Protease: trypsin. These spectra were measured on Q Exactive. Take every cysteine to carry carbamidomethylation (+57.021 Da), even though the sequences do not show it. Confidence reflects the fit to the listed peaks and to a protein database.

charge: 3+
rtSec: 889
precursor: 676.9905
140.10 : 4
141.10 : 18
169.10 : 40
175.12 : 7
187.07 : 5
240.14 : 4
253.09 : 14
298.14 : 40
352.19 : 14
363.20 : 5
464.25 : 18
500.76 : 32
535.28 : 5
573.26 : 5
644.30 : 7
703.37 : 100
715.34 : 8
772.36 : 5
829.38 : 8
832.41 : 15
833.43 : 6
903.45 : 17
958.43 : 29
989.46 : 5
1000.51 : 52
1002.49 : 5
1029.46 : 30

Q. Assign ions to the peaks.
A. 141.10 (internal AP-28), 169.10 (internal AP), 175.12 (y1), 187.07 (internal GE), 240.14 (internal APA), 298.14 (internal EAP), 352.19 (y7^2), 363.20 (y3), 464.25 (y4), 500.76 (y10^2), 535.28 (y5), 573.26 (b6), 644.30 (b7), 703.37 (y7), 715.34 (b8), 772.36 (b9), 829.38 (b10), 832.41 (y8), 903.45 (y9), 958.43 (b11), 1000.51 (y10), 1029.46 (b12)

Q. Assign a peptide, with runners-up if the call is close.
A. KSDNGAAAGGEAPAEPAATTSR - 0.99

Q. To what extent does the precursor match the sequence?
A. Expected m/z 676.9909; deviation -0.6 ppm.

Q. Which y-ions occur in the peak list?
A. y1, y3, y4, y5, y7, y8, y9 and y10.

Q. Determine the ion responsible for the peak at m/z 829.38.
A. m/z 829.38 is assigned as b10, that is, the first 10 residues (KSDNGAAAGG), charge 1+.